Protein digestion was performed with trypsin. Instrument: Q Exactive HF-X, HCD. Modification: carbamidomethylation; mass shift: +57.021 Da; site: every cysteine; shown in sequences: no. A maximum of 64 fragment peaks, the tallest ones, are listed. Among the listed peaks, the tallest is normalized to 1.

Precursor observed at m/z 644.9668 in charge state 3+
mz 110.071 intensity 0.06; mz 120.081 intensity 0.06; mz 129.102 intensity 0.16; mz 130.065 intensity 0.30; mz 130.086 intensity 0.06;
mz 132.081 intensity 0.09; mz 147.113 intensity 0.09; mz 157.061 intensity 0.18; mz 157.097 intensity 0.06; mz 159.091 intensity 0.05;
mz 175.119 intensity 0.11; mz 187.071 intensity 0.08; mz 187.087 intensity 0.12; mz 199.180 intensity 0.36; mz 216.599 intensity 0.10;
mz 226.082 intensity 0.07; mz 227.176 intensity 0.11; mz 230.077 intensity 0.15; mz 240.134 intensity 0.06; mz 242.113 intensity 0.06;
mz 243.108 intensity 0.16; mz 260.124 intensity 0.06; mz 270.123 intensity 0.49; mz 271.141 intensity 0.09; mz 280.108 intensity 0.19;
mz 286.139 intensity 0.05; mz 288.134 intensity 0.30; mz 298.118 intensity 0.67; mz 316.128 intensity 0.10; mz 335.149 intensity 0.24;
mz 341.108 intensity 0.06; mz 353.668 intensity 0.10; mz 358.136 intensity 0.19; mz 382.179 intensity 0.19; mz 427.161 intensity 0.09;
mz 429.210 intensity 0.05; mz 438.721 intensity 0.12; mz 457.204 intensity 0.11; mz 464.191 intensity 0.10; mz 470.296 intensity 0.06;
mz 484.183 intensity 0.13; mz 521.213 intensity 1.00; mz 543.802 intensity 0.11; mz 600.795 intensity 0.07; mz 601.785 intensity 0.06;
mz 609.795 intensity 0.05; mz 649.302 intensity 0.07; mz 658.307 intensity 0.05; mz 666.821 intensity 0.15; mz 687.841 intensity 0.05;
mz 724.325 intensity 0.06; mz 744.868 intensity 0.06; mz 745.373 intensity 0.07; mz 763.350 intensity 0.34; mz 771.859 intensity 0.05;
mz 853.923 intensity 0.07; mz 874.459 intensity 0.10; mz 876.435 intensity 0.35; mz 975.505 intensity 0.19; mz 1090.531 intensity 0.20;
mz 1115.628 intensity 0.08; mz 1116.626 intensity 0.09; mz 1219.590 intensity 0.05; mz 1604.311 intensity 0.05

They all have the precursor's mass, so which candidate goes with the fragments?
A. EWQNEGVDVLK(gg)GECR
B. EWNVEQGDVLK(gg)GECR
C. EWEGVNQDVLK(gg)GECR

Answer: C

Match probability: 99%
Labelled peaks:
y4	521.213
b2-H2O	298.118
y6	876.435
y5	763.350
a2	288.134
y2	335.149
y8	1090.531
int. NQD	358.136
y5^2+	382.179
y7	975.505
int. NQ	243.108
int. GV-CO	129.102
y10^2+	666.821
b4-H2O	484.183
y6^2+	438.721
y1	175.119
int. VNQD	457.204
y3	464.191
b2	316.128
int. GVN	271.141
b3-H2O	427.161
int. EG	187.071
y9-H2O^2+	600.795
y12^2+ isotope	745.373
y12^2+	744.868
int. GV	157.097
W immonium	159.091
y10-NH3^2+	658.307
y9^2+	609.795
int. EGV	286.139
int. K(gg)GE	429.210